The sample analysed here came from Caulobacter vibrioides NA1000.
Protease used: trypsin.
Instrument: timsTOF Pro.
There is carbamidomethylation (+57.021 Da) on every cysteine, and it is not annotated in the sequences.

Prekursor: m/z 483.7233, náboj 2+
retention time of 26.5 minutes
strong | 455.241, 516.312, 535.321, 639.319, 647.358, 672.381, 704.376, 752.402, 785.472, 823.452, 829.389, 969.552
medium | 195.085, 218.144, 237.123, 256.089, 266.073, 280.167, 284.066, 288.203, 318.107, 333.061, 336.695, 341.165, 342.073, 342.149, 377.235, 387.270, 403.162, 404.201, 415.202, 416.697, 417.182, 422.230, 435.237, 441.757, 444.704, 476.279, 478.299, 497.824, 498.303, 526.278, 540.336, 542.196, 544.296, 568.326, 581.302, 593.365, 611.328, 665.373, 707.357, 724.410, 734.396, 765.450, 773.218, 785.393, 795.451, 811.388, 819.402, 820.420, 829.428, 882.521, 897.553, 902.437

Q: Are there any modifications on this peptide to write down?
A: Yes, it bears oxidation on M1.

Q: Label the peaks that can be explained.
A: 288.203 -> y2, 387.270 -> y3, 417.182 -> GMEV internal, 498.303 -> y4-H2O, 516.312 -> y4, 647.358 -> y5, 704.376 -> y6, 819.402 -> y7

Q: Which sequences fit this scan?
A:
#1 M[Oxidation]DGMEVLR (confidence 99%)